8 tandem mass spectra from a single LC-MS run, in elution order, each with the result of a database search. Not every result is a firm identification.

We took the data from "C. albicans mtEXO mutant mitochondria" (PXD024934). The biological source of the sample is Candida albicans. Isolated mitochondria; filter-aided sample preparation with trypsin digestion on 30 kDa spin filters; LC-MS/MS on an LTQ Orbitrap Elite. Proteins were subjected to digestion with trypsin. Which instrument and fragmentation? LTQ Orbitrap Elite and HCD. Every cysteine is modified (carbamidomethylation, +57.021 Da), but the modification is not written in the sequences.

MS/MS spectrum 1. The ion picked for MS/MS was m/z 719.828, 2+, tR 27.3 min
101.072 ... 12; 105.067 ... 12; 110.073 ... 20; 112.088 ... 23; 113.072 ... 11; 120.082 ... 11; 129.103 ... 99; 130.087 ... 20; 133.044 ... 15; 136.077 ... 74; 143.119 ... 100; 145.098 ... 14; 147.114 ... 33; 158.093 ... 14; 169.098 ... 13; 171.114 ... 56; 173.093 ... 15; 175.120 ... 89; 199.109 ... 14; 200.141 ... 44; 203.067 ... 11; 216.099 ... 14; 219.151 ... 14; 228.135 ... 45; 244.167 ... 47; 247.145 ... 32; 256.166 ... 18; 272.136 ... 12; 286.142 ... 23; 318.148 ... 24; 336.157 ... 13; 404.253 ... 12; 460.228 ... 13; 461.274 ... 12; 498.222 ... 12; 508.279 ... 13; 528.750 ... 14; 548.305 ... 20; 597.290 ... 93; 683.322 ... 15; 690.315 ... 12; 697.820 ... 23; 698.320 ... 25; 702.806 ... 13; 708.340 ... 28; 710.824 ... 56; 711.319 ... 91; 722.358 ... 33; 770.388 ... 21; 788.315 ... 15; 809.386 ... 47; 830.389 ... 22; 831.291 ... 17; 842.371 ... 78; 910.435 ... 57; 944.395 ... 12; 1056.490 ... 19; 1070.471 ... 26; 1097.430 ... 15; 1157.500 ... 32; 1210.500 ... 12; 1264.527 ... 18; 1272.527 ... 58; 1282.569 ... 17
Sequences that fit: unidentified

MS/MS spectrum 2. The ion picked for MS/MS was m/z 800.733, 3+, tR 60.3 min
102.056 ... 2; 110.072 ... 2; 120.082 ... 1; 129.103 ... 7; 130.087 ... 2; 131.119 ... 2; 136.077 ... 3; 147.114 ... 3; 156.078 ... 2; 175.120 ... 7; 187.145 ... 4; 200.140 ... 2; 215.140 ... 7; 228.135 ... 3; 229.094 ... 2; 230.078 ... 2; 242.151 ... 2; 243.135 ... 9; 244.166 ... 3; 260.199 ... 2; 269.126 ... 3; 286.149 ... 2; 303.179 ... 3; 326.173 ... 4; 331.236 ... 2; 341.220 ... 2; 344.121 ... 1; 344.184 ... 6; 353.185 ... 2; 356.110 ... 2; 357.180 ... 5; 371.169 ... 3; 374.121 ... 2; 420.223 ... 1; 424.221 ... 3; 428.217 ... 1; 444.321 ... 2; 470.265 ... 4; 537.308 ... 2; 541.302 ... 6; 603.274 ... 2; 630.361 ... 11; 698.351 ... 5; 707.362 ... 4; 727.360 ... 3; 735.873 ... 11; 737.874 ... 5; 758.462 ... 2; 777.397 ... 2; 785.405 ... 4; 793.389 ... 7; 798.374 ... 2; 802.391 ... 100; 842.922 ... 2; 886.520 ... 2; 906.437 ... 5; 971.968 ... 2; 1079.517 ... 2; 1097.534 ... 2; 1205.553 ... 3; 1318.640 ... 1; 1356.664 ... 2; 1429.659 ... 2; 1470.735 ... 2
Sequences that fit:
1. IETIEEDVGPSDNNGAKPLSSAR picked at isotope +1 (prob. 0.99)
Assigned peaks: 102.056 = imm E, 175.120 = y1, 215.140 = a2, 243.135 = b2, 326.173 = b3-H2O, 344.121 = int(DNN), 344.184 = b3, 356.110 = int(EED-H2O), 374.121 = int(EED), 420.223 = y4, 630.361 = y6, 698.351 = y14-H2O++, 707.362 = y14++, 727.360 = y15-NH3++, 735.873 = y15++, 758.462 = y7, 785.405 = y16++, 842.922 = y17++, 886.520 = y9, 971.968 = y19++, 1470.735 = y15

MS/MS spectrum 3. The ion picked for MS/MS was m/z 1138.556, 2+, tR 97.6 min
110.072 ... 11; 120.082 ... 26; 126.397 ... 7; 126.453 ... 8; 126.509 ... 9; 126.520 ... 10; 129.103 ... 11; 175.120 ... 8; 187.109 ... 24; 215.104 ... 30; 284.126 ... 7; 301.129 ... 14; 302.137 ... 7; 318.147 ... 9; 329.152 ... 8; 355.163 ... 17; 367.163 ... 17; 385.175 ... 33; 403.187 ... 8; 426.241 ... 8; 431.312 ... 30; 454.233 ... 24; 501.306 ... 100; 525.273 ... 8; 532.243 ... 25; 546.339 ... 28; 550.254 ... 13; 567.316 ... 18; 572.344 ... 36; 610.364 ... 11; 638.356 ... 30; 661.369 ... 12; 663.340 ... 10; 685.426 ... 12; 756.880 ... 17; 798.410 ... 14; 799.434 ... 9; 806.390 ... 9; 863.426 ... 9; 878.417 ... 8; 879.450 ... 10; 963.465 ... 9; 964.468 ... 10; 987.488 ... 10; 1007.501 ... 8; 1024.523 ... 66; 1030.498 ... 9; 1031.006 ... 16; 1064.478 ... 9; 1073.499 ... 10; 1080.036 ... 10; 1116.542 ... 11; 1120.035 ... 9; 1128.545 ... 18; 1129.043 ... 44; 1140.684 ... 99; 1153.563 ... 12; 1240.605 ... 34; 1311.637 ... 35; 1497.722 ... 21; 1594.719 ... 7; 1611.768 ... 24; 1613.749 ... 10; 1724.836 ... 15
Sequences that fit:
1. DVSTFLNWASEPEHDDRKK picked at isotope +2 (prob. 0.99)
Assigned peaks: 110.072 = imm H, 120.082 = imm F, 129.103 = y1-H2O, 187.109 = a2, 215.104 = b2, 284.126 = b3-H2O, 301.129 = int(NW), 302.137 = b3, 385.175 = b4-H2O, 403.187 = b4, 431.312 = y3, 532.243 = b5-H2O, 546.339 = y4, 550.254 = b5, 661.369 = y5, 663.340 = b6, 806.390 = y13++, 963.465 = b8, 964.468 = b8 iso1, 1007.501 = y8-NH3, 1024.523 = y8, 1030.498 = y17++, 1031.006 = y17++ iso1, 1064.478 = b18++, 1080.036 = y18++, 1128.545 = parent-H2O++, 1129.043 = parent-NH3++, 1153.563 = y9, 1240.605 = y10, 1311.637 = y11, 1497.722 = y12, 1594.719 = y13-NH3, 1611.768 = y13, 1613.749 = b14, 1724.836 = y14

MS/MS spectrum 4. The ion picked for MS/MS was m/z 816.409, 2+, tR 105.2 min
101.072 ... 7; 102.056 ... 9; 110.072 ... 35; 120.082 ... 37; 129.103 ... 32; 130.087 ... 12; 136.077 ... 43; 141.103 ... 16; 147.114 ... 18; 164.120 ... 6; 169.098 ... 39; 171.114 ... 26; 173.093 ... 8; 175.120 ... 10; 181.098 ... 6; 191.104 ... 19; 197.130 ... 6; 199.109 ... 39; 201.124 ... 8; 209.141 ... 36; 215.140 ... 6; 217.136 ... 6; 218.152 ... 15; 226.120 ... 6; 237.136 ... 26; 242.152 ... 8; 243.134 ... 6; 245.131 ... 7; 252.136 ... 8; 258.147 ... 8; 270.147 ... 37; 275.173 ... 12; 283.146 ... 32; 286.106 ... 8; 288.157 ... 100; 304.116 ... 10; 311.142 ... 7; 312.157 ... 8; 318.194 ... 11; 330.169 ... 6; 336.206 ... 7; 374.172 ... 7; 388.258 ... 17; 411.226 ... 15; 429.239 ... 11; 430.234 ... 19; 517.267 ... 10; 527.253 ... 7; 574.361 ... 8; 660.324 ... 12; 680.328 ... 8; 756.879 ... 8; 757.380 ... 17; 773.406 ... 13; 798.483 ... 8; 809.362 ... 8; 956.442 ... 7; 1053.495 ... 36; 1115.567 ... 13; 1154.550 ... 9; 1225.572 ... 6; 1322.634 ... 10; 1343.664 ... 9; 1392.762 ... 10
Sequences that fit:
1. SSEIKDILNDPMPTA picked at isotope +1 (prob. 0.90)
Assigned peaks: 102.056 = imm E, 173.093 = y2-H2O, 191.104 = y2, 270.147 = y3-H2O, 286.106 = b3-H2O, 288.157 = y3, 304.116 = b3, 312.157 = int(SEI-H2O), 330.169 = int(SEI), 660.324 = b6, 773.406 = b7, 1115.567 = b10, 1343.664 = b12

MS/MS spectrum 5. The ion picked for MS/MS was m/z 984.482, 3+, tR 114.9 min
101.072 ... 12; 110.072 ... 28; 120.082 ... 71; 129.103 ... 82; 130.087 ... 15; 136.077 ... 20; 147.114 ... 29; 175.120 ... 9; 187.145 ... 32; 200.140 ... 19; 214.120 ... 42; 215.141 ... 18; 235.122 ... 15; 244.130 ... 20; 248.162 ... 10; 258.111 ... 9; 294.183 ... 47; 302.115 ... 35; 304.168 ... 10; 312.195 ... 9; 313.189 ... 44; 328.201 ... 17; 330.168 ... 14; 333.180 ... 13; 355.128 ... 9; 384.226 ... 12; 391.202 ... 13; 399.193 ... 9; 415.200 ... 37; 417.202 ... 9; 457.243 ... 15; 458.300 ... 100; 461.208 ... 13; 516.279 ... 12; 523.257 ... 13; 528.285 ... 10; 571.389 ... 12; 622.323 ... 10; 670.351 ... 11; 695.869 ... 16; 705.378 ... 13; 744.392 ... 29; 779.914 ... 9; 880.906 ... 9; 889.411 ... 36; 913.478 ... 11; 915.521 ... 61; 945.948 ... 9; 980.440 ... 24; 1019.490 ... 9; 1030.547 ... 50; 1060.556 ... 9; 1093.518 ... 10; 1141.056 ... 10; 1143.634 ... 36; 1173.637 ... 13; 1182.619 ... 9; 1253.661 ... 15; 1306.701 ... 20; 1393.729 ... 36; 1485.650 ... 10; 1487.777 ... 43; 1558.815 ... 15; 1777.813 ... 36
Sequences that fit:
1. AKQENVSGVFLPTFDSHINEDVNDFK picked at isotope +1 (prob. 0.99)
Assigned peaks: 101.072 = imm Q, 110.072 = imm H, 120.082 = imm F, 129.103 = y1-H2O, 130.087 = y1-NH3, 147.114 = y1, 200.140 = b2, 244.130 = int(VSG), 294.183 = y2, 304.168 = int(GVF), 312.195 = int(LPT), 328.201 = b3, 391.202 = y3-H2O, 399.193 = b8-NH3++, 457.243 = b4, 461.208 = int(PTFD), 523.257 = y4, 622.323 = y5, 670.351 = b6, 880.906 = y15-NH3++, 889.411 = y15++, 913.478 = b9, 945.948 = y16++, 980.440 = y8, 1019.490 = y17++, 1060.556 = b10, 1093.518 = y9, 1141.056 = y20++, 1173.637 = b11, 1253.661 = b12-NH3, 1777.813 = y15

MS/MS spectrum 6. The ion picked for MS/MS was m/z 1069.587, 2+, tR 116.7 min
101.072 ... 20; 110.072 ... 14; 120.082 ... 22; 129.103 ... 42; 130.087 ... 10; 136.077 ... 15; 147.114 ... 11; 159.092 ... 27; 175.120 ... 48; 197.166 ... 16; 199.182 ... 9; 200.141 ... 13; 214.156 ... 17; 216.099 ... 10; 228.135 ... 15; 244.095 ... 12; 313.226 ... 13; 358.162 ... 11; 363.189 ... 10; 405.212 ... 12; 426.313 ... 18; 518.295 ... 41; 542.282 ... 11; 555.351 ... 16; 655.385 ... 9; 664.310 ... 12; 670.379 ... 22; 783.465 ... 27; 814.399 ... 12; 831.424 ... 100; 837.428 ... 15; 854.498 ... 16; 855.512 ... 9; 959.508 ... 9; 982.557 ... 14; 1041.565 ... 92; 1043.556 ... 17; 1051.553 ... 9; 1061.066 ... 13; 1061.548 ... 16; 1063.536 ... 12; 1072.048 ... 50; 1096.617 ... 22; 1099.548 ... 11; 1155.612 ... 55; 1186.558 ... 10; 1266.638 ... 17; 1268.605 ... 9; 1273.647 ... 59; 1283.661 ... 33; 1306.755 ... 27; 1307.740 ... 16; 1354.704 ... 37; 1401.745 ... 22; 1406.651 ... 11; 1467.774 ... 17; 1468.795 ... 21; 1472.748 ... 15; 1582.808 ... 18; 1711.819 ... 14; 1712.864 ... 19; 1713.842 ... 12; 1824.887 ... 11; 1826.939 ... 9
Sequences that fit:
1. KALLEDLAQNPIPTDLTER picked at isotope +1 (prob. 0.99)
Assigned peaks: 101.072 = imm Q, 175.120 = y1, 200.141 = b2, 313.226 = b3, 358.162 = int(LED), 405.212 = y3, 426.313 = b4, 518.295 = y4, 555.351 = b5, 670.379 = b6, 783.465 = b7, 814.399 = y7-NH3, 831.424 = y7, 854.498 = b8, 982.557 = b9, 1041.565 = y9, 1096.617 = b10, 1155.612 = y10, 1266.638 = y11-NH3, 1283.661 = y11, 1306.755 = b12, 1354.704 = y12, 1467.774 = y13, 1582.808 = y14

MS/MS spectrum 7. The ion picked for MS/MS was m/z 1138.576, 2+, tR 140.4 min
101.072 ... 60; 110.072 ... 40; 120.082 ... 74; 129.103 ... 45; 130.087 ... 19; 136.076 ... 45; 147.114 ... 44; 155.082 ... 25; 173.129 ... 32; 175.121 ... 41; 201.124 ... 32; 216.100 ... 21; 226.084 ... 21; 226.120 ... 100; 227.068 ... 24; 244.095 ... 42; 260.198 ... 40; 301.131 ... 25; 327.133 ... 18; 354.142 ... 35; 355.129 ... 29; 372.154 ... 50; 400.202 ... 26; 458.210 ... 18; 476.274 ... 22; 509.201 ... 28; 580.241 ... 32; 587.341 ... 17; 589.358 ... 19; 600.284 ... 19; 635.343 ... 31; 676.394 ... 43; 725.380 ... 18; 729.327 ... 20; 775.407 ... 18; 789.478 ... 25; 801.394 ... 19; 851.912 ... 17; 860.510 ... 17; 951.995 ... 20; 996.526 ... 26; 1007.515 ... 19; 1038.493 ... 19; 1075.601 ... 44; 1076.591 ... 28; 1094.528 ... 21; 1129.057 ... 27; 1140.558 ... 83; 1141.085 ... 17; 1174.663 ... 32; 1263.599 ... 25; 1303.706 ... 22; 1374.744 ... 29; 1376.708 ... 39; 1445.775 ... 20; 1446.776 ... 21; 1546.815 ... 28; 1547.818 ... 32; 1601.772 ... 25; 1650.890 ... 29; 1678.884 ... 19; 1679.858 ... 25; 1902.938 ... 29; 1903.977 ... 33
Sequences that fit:
1. QDQPGAMTAAEVSQALSLTDLK picked at isotope +2 (prob. 0.99)
Assigned peaks: 101.072 = a1, 129.103 = y1-H2O, 130.087 = y1-NH3, 147.114 = y1, 155.082 = int(PG), 173.129 = int(LS-CO), 201.124 = int(LS), 216.100 = a2, 226.084 = b2-H2O, 226.120 = int(QP), 227.068 = b2-NH3, 244.095 = b2, 260.198 = y2, 354.142 = b3-H2O, 355.129 = b3-NH3, 372.154 = b3, 458.210 = int(PGAMT), 476.274 = y4, 509.201 = b5-NH3, 580.241 = b6-NH3, 589.358 = y5, 676.394 = y6, 789.478 = y7, 860.510 = y8, 951.995 = y19++, 1007.515 = y20-NH3++, 1075.601 = y10, 1129.057 = parent-NH3++, 1174.663 = y11, 1303.706 = y12, 1374.744 = y13, 1445.775 = y14, 1446.776 = y14 iso1, 1546.815 = y15, 1547.818 = y15 iso1

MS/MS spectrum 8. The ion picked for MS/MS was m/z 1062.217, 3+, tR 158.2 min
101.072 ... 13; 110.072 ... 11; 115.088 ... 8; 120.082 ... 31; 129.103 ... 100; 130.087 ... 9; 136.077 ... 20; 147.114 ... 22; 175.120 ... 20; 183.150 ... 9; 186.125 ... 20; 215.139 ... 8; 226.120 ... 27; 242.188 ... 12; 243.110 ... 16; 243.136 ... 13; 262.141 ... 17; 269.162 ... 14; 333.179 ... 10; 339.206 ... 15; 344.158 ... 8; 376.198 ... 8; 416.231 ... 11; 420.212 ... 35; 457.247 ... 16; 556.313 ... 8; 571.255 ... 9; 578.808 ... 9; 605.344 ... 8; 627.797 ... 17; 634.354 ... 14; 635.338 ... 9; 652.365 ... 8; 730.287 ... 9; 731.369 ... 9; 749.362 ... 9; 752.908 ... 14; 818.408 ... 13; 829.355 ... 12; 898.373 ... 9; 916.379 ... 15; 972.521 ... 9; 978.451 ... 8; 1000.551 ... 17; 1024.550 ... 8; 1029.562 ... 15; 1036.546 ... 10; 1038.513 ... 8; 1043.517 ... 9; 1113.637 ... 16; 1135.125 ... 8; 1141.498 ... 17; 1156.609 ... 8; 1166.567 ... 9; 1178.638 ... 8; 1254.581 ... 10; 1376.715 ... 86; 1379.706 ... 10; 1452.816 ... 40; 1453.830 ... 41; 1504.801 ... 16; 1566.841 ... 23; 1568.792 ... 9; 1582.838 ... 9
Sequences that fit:
1. KGT(+79.97)FTDVSPQLLEALKPIQEQFTISADK (prob. 0.60)
2. KGTFT(+79.97)DVSPQLLEALKPIQEQFTISADK (prob. 0.35)
The doubt is over which residue is modified.
Assigned peaks under the best match: 101.072 = imm Q, 120.082 = imm F, 129.103 = y1-H2O, 130.087 = y1-NH3, 147.114 = y1, 186.125 = b2, 215.139 = int(TI), 226.120 = int(PQ), 242.188 = int(LK), 243.136 = int(LE), 262.141 = y2, 269.162 = b3-H3PO4, 333.179 = y3, 339.206 = int(PQL), 416.231 = b4-H3PO4, 420.212 = y4, 571.255 = b10++, 578.808 = b11-H3PO4++, 627.797 = b11++, 730.287 = b6, 731.369 = b7-H3PO4, 752.908 = y13++, 818.408 = b8-H3PO4, 829.355 = b7, 898.373 = b8-H2O, 916.379 = b8, 1029.562 = parent-H3PO4+++, 1038.513 = y9, 1043.517 = b10-H3PO4, 1135.125 = y20++, 1141.498 = b10, 1156.609 = b11-H3PO4, 1166.567 = y10, 1178.638 = y21++, 1254.581 = b11, 1376.715 = y12, 1504.801 = y13, 1582.838 = b15-H3PO4